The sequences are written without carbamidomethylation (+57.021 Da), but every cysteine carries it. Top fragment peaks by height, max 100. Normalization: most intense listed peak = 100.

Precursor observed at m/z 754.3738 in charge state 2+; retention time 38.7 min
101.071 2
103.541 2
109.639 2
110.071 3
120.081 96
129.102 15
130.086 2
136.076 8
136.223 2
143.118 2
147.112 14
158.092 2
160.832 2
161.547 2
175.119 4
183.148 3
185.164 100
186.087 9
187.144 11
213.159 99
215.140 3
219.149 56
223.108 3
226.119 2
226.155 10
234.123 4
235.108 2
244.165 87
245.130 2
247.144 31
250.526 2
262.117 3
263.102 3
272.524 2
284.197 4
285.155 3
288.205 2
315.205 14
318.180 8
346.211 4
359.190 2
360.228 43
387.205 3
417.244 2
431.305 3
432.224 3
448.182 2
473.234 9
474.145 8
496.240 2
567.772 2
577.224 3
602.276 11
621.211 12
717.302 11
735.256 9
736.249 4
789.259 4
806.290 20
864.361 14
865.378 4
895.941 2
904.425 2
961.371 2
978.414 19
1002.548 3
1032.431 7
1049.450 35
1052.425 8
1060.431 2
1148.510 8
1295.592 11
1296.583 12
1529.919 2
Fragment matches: {"y1": 147.112, "y2": 244.165, "y3": 359.190, "y4": 473.234, "y5": 602.276, "y6": 717.302, "y8": 978.414, "y9": 1049.450, "y10": 1148.510, "y11": 1295.592, "b2": 213.159, "b3": 360.228, "y1-H2O": 129.102, "y1-NH3": 130.086, "y2-H2O": 226.155, "y9-NH3": 1032.431, "a2": 185.164, "internal-AN-CO": 158.092, "internal-AN": 186.087, "internal-VF-CO": 219.149, "internal-NF-CO": 234.123, "internal-FD-CO": 235.108, "internal-VF": 247.144, "internal-NF": 262.117, "internal-FD": 263.102, "internal-VAN": 285.155, "internal-FVA": 318.180, "internal-VFV": 346.211, "internal-FVAN": 432.224, "internal-ANFD": 448.182, "internal-DEND": 474.145, "imm F": 120.081}
Putative peptide: LVFVANFDENDPK
Certainty: firm, 99%
Theoretical neutral mass: 1506.7355 Da; Precursor mass error: -1.6 ppm; Explained intensity: 79%; Backbone bonds with an ion: 10 of 12; From protein: Rab GDP dissociation inhibitor alpha (GDI1, P31150); Organism: Homo sapiens; Precursor neutral mass: 1506.733 Da

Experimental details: The sample was sourced from Homo sapiens. The sample: run type: fraction series; strain: MHCC97H; material: cells; health: hepatocellular carcinoma; method: Q Exactive, data-dependent LC-MS/MS. Ions fragmented via HCD.